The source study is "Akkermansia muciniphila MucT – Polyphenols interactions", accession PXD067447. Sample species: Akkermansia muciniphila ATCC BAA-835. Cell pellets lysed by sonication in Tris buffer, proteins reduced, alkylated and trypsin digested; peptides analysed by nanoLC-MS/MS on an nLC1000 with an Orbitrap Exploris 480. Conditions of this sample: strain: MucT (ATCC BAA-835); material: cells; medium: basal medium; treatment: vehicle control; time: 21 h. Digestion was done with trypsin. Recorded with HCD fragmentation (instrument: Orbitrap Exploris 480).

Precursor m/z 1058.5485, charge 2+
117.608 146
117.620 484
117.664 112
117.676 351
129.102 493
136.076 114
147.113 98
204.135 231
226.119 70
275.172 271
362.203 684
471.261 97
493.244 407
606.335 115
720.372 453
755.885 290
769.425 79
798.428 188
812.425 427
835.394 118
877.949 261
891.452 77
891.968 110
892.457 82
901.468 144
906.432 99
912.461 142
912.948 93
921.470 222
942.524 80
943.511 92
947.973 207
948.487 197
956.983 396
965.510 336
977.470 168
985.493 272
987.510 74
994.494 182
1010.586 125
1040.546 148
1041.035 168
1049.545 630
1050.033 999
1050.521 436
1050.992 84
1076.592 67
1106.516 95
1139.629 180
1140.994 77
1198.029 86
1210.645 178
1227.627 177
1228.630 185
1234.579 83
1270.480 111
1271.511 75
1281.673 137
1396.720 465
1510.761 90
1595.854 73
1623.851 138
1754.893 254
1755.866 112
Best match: GEKGVAARLQEAADNLMSAGK
Reliability: 0.99
Modified residues: none
Molecular formula: C87H150N28O31S
Monoisotopic mass: 2115.0743 Da
Explained intensity: 71%
Backbone bonds with an ion: 16 of 20
Assigned peaks: y1-H2O at 129.102, y1 at 147.113, y2 at 204.135, y3 at 275.172, y4 at 362.203, b5 at 471.261, y5 at 493.244, y6 at 606.335, y7 at 720.372, b15(2+) at 755.885, b8 at 769.425, b16(2+) at 812.425, y8 at 835.394, b17(2+) at 877.949, y18-H2O(2+) at 892.457, y18(2+) at 901.468, y9 at 906.432, b18-H2O(2+) at 912.461, b18-NH3(2+) at 912.948, b18(2+) at 921.470, b19-H2O(2+) at 947.973, b19(2+) at 956.983, y19(2+) at 965.510, y10 at 977.470, b20(2+) at 985.493, b10 at 1010.586, p-H2O(2+) at 1049.545, p-NH3(2+) at 1050.033, y11 at 1106.516, b11 at 1139.629, b12 at 1210.645, y12 at 1234.579, b13 at 1281.673, b14 at 1396.720, b15 at 1510.761, a16 at 1595.854, b16 at 1623.851, b17 at 1754.893